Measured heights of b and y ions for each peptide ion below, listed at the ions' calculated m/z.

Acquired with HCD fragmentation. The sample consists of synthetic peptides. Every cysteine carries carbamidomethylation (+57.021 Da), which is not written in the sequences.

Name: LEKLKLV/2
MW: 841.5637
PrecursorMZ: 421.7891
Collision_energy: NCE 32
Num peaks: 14
118.086 57 y1
231.170 30 y2
243.134 57 b2
300.726 13 y5 2+
359.265 56 y3
363.250 21 b6 2+
365.247 6 y6 2+
371.229 51 b3
472.349 38 y4
484.313 46 b4
600.444 100 y5
612.408 55 b5
725.492 14 b6
729.487 59 y6

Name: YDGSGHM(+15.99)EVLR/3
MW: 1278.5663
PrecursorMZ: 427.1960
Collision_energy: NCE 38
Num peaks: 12
175.119 100 y1
279.098 13 b2
288.203 34 y2
387.271 53 y3
400.708 26 y6 2+
429.219 16 y7 2+
472.735 8 y8 2+
501.245 13 y9 2+
516.314 92 y4
663.349 29 y5
800.408 3 y6
857.430 5 y7

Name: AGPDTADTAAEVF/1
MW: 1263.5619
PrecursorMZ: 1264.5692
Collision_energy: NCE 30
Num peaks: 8
341.146 61 b4
442.193 100 b5
513.230 97 b6
628.257 94 b7
729.305 67 b8
800.342 78 b9
871.379 57 b10
1000.422 88 b11

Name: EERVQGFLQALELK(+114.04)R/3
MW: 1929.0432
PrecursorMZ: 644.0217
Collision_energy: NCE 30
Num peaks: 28
175.119 13 y1
350.175 5 b6 2+
386.737 12 y5 2+
415.194 7 b3
417.257 16 y2
422.256 6 y6 2+
423.709 17 b7 2+
480.251 18 b8 2+
486.285 5 y7 2+
514.262 4 b4
530.341 42 y3
542.827 4 y8 2+
544.280 23 b9 2+
579.799 30 b10 2+
636.341 2 b11 2+
642.321 14 b5
659.383 93 y4
699.342 24 b6
700.862 3 b12 2+
772.468 95 y5
843.505 100 y6
846.410 84 b7
959.495 62 b8
971.563 42 y7
1084.647 7 y8
1087.553 18 b9
1158.590 20 b10
1271.674 3 b11

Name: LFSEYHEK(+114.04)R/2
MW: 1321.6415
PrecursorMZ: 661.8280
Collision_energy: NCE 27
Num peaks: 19
175.119 29 y1
261.160 24 b2
348.192 8 b3
417.257 45 y2
423.714 14 y5 2+
477.234 5 b4
488.236 9 y6 2+
531.752 100 y7 2+
546.299 27 y3
605.286 52 y8 2+
640.298 5 b5
683.358 54 y4
777.357 11 b6
846.422 35 y5
906.399 11 b7
975.464 16 y6
1062.496 78 y7
1148.537 5 b8
1209.565 11 y8